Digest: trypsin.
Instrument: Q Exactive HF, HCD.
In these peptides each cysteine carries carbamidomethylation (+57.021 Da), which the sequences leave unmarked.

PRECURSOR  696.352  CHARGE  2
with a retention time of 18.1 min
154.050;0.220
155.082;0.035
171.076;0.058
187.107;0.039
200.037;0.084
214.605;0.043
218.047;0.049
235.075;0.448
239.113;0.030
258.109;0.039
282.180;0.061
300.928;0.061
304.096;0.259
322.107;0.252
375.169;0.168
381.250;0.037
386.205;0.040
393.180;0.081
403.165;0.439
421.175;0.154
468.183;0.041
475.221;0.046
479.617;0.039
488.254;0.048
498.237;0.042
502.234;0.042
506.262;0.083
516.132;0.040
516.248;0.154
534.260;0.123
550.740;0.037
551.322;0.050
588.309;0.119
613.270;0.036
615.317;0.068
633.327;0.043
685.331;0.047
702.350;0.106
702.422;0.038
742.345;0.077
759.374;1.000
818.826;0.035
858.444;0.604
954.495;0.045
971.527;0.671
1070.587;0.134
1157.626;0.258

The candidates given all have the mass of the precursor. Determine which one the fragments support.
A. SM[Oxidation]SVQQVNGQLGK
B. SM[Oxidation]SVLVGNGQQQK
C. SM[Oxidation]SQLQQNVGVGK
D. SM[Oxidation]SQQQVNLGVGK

Answer: B (SM[Oxidation]SVLVGNGQQQK). Matching b and y ions: 6 for A, 12 for B, 4 for C and 4 for D.

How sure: near certain, 99%
Ions assigned: 759.374 y(7); 971.527 y(9); 858.444 y(8); 235.075 b(2); 403.165 b(4)-H2O; 304.096 b(3)-H2O; 1157.626 y(11); 322.107 b(3); 421.175 b(4); 516.248 b(5)-H2O; 1070.587 y(10); 534.260 b(5); 588.309 y(5); 702.350 y(6); 506.262 a(5); 393.180 a(4); 742.345 y(7)-NH3; 615.317 b(6)-H2O; 171.076 b(2)-CH4SO; 685.331 y(6)-NH3; 954.495 y(9)-NH3; 633.327 b(6); 386.205 y(3)-NH3; 187.107 SV internal; 258.109 b(3)-CH4SO